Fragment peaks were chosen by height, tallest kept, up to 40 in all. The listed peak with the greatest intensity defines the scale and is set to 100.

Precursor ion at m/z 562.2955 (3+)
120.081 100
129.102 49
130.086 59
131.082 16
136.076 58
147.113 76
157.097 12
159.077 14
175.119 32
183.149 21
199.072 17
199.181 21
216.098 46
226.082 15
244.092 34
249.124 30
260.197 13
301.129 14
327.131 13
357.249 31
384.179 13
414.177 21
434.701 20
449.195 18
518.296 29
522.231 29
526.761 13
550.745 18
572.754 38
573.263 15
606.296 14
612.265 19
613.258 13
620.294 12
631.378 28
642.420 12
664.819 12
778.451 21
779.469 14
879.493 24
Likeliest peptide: FEHYESIHTIAPIK [99%]
Formula: C79H117N19O22 | Precursor mass error: +1.5 ppm | Explained intensity: 54% | Species: Caenorhabditis elegans | Stretches of unproven order: F1-H3, Y4-I7, I10-A11
Ions assigned: 120.081 = F immonium, 147.113 = y1, 130.086 = y1-NH3, 136.076 = Y immonium, 129.102 = y1-H2O, 572.754 = b9^2, 357.249 = y3, 249.124 = a2, 522.231 = b8^2, 414.177 = b3, 779.469 = y7, 301.129 = internal HY, 260.197 = y2, 642.420 = y6, 664.819 = b11^2, 620.294 = b10-H2O^2

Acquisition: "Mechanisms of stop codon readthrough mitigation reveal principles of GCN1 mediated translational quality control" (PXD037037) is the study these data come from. Species listed for the study: Caenorhabditis elegans and Homo sapiens. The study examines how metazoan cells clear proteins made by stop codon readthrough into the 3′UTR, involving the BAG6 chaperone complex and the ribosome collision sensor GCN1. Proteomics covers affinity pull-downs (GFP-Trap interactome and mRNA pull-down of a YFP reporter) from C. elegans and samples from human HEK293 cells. Protease for the digest: trypsin. MS/MS on Q Exactive HF, fragmentation by HCD.